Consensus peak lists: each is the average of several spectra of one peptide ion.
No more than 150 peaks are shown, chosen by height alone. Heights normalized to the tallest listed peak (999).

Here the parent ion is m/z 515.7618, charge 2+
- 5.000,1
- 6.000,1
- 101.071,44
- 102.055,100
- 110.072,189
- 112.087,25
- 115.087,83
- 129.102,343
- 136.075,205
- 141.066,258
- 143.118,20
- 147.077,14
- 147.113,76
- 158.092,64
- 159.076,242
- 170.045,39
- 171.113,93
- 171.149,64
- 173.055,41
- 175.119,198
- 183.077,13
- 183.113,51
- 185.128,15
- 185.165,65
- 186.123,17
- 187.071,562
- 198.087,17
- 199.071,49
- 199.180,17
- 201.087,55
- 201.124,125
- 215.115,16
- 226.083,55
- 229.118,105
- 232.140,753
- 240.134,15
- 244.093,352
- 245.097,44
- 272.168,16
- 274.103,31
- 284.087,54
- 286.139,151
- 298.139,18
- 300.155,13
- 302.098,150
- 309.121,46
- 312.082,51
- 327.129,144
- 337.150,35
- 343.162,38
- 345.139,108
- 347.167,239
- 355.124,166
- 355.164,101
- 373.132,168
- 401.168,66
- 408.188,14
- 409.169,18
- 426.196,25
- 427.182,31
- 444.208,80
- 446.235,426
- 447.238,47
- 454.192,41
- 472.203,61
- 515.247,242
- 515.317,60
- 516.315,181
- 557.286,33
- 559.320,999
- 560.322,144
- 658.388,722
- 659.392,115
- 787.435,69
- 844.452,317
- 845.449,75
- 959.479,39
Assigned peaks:
- y1 +R, 175.12
- y2 +G, 232.14
- y3 +D, 347.17
- y4 +V, 446.24
- y5 +L, 559.32
- y6 +V, 658.39
- y7 +E, 787.44
- y8 +G, 844.45
- y9 +D, 959.48
- b2 +AD, 187.07
- b3 +G, 244.09
- b4 +E, 373.13
- b5 +V, 472.20
- y1-NH3, 158.09
- y2-NH3, 215.12
- b3-H2O, 226.08
- b4-H2O, 355.12
- b5-H2O, 454.19
- a2, 159.08
- a4, 345.14
- a5, 444.21
- int. DG, 173.06
- int. EV-CO, 201.12
- int. EV, 229.12
- int. DGE-H2O, 284.09
- int. GEV, 286.14
- int. DGE, 302.10
- int. DGEV, 401.17
- imm E, 102.06
- imm R-NH3, 112.09
- b3 isotope, 245.10
- y4 isotope, 447.24
- y5 isotope, 560.32
- y6 isotope, 659.39
- y8 isotope, 845.45
Interpretation: ADGEVLVDGR - 99%
PTMs: none
Source protein: 3-hydroxydecanoyl-[acyl-carrier-protein] dehydratase (fabA, P0A6Q3)
Organism: Escherichia coli

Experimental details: The sample derives from Escherichia coli. Which fragmentation method? HCD.